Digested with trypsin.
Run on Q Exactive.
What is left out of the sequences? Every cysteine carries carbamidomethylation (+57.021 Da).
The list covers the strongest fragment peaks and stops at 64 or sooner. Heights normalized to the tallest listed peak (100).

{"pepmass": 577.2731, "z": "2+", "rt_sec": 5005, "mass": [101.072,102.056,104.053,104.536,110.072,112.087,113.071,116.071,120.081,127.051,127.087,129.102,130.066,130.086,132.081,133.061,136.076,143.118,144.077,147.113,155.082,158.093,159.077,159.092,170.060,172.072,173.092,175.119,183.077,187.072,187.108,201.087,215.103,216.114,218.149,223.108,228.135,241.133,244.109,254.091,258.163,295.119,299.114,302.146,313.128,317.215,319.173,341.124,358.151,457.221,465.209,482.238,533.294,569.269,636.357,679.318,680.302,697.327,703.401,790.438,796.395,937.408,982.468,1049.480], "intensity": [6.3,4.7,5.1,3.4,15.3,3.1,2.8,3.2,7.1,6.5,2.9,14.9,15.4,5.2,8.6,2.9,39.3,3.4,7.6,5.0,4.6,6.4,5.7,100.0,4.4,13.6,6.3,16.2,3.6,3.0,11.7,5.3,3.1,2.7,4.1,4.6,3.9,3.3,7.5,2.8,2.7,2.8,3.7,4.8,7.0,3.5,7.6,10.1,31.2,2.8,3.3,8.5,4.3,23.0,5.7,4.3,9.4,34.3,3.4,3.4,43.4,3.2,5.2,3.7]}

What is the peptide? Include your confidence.
NGWVQSYGSR 99%

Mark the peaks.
[(101.072, "immonium Q"), (112.087, "immonium R-NH3"), (136.076, "immonium Y"), (144.077, "a2"), (158.093, "y1-NH3"), (159.092, "immonium W"), (172.072, "b2"), (175.119, "y1"), (216.114, "int GW-CO"), (228.135, "int VQ"), (244.109, "int GW"), (302.146, "y3-NH3"), (319.173, "y3"), (341.124, "b3-NH3"), (358.151, "b3"), (457.221, "b4"), (465.209, "y4-NH3"), (482.238, "y4"), (569.269, "y5"), (679.318, "y6-H2O"), (680.302, "y6-NH3"), (697.327, "y6"), (796.395, "y7"), (982.468, "y8")]

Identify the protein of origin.
5-methyltetrahydropteroyltriglutamate--homocysteine methyltransferase (metE, Q7WKM7), residues 517 to 526.

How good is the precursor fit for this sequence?
Calculated m/z 577.2729 implies an error of +0.4 ppm.